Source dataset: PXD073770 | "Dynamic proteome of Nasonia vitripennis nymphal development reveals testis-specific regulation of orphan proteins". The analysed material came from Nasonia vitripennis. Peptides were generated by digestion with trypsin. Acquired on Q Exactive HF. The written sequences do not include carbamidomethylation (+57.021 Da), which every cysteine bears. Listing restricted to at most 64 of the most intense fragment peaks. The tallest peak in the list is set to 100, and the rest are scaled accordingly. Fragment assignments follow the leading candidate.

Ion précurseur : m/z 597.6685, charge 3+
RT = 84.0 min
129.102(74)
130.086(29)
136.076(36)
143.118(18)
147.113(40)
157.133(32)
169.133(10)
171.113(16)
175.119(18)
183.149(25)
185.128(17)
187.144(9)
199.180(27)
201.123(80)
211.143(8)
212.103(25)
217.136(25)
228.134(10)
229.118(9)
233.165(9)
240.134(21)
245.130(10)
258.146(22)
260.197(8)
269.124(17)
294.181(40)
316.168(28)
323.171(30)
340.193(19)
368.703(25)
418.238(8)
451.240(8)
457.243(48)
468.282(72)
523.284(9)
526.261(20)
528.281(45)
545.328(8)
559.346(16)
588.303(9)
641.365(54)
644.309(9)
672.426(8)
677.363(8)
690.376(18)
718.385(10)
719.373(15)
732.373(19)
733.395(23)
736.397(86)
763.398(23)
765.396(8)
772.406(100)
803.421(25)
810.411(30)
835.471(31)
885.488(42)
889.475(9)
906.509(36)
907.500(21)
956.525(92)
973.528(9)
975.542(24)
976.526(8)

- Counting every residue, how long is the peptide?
  Number of residues: 16.

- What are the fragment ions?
  129.102 y1-H2O; 130.086 y1-NH3; 136.076 immonium Y; 143.118 int. VA-CO; 147.113 y1; 157.133 int. AI-CO; 171.113 int. VA; 183.149 int. PI-CO; 185.128 int. AI; 211.143 int. PI; 212.103 int. PN; 217.136 int. IM-CO; 228.134 int. GVA; 240.134 b2-H2O; 245.130 int. IM; 258.146 b2; 269.124 int. PNG; 294.181 y2; 316.168 int. AIM; 340.193 b6(2+); 368.703 b7(2+); 418.238 b8(2+); 457.243 y3; 468.282 b4; 528.281 y4; 641.365 y5; 718.385 b7-H2O; 719.373 b7-NH3; 736.397 b7; 772.406 y6; 835.471 b8; 885.488 y7; 889.475 b9-NH3; 906.509 b9; 956.525 y8

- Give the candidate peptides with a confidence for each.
  KEPIPNGVAIMLAYFK [0.99]

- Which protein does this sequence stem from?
  Globin domain-containing protein (A0A7M7QNE8), residues 119 to 134; the same sequence is also encoded elsewhere (other genes: 1).

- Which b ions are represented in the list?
  b2, b4, b6, b7, b8 and b9.